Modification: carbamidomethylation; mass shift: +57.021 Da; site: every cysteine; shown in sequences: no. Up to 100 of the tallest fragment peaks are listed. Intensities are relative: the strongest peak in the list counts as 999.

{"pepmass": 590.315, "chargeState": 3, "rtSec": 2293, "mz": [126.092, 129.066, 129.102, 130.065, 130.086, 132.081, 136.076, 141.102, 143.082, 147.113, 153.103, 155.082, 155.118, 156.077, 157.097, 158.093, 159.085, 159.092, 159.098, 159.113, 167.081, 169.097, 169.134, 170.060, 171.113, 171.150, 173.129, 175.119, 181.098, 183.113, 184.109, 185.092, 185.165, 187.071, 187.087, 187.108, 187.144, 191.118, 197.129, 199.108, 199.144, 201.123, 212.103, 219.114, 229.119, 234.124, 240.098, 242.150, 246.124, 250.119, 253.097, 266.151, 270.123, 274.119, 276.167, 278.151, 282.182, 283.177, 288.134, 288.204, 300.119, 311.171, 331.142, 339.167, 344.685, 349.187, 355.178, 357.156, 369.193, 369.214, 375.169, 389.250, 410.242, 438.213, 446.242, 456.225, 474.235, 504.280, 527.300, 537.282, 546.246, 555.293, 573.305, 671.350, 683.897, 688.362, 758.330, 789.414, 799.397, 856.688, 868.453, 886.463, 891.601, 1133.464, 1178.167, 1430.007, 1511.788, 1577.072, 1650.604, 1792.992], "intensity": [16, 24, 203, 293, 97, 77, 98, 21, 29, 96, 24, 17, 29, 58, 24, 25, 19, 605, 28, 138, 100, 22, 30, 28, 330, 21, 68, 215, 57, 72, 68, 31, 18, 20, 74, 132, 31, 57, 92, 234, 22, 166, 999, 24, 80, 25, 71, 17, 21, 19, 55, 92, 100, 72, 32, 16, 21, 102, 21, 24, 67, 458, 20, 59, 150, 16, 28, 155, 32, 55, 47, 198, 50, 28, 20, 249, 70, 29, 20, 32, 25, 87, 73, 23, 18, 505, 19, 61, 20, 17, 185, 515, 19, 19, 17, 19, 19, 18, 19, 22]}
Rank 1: VSWTVPNVPTPSDITR
Match confidence: very high
Molecular formula: C79H125N21O25 | Theoretical neutral mass: 1767.9155 Da | Backbone bonds with an ion: 10 of 15 | Neutral mass: 1767.923 Da | Order not fixed by the main ion series: V1-S2, W3-T4, P6-V8, P11-S12
Annotated peaks: y1-17 = 158.093, immonium W = 159.092, a2 = 159.113, b2-18 = 169.097, y1 = 175.119, b2 = 187.108, y2 = 276.167, PSD internal = 300.119, VPN internal = 311.171, y6^2 = 344.685, b3-18 = 355.178, SWT-18 internal = 357.156, SWT internal = 375.169, y3 = 389.250, VPNV internal = 410.242, a4 = 446.242, b4-18 = 456.225, b4 = 474.235, y4 = 504.280, b5-18 = 555.293, b5 = 573.305, y6 = 688.362, y7 = 789.414, y8-18 = 868.453, y8 = 886.463

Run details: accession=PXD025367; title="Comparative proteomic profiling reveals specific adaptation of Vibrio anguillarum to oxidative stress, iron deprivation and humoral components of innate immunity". Sample details: organism: Vibrio anguillarum. Proteolysis was carried out with trypsin. Which instrument and fragmentation? Q Exactive and HCD.